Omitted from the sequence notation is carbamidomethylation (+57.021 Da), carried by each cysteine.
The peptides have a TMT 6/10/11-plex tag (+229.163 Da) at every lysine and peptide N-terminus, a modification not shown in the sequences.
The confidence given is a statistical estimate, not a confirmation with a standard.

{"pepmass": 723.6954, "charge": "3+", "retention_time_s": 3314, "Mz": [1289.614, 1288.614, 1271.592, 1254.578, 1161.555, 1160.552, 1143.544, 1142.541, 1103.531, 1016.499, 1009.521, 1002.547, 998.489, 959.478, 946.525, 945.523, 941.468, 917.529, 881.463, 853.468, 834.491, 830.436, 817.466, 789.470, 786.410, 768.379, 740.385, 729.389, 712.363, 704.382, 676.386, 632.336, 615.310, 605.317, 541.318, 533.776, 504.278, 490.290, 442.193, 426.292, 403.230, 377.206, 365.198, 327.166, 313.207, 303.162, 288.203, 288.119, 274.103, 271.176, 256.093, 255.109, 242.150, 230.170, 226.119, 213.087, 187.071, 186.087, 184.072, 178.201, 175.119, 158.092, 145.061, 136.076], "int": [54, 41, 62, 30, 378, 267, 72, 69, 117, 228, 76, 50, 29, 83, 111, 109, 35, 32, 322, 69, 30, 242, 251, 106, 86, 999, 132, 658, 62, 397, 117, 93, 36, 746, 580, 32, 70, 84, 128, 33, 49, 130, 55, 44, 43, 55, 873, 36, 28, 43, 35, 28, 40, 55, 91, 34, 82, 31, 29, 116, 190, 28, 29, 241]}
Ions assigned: 136.076 = Y immonium, 145.061 = internal-GS, 158.092 = y1-NH3, 175.119 = y1, 186.087 = internal-QG, 187.071 = internal-GE, 226.119 = internal-PQ, 230.170 = whole tag, 242.150 = internal-LQ, 256.093 = internal-SGE-H2O, 271.176 = y2-NH3, 274.103 = internal-SGE, 288.119 = internal-GET, 288.203 = y2, 327.166 = internal-TPQ, 365.198 = y6 2+, 377.206 = b1, 403.230 = y3, 426.292 = b2-CH4SO, 442.193 = internal-PQTD, 490.290 = b2, 504.278 = y4, 541.318 = b3-CH4SO, 605.317 = b3, 615.310 = y5-NH3, 632.336 = y5, 704.382 = b4-CH4SO, 712.363 = y6-NH3, 729.389 = y6, 740.385 = a4, 768.379 = b4, 817.466 = b5-CH4SO, 830.436 = y7, 853.468 = a5, 881.463 = b5, 941.468 = y8-H2O, 945.523 = b6-CH4SO, 946.525 = b6-CH4SO 13C, 959.478 = y8, 998.489 = y9-H2O, 1002.547 = b7-CH4SO, 1009.521 = b6, 1016.499 = y9, 1103.531 = y10, 1142.541 = y11-H2O, 1143.544 = y11-H2O 13C, 1160.552 = y11, 1161.555 = y11 13C, 1271.592 = y12-NH3, 1288.614 = y12, 1289.614 = y12 13C
Best hit: M(+15.99)LDYLQGSGETPQTDIR
Confidence in the match: 99%
Formula: C89[13C]4H150N23[15N]O33S | Calculated mass: 2168.0622 Da | Error: +1.0 ppm | Intensity explained: 92% | Bonds covered: 16 of 16 | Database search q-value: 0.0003 | Protein's organism: Mus musculus | Stretches of unproven order: none

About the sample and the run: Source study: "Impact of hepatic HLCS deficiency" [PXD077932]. Organism: Mus musculus. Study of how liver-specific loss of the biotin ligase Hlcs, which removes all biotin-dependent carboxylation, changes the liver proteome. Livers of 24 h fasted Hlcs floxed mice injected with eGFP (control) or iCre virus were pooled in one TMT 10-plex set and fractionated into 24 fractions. Experimental condition: run type: fraction series; material: liver; genotype: Hlcs floxed; time: 24 h fasted; tmt mix: eGFP-injected control and iCre-injected Hlcs liver knockout; fraction: 17. Proteolysis: trypsin. How were the spectra acquired? On Orbitrap Fusion Lumos, using HCD.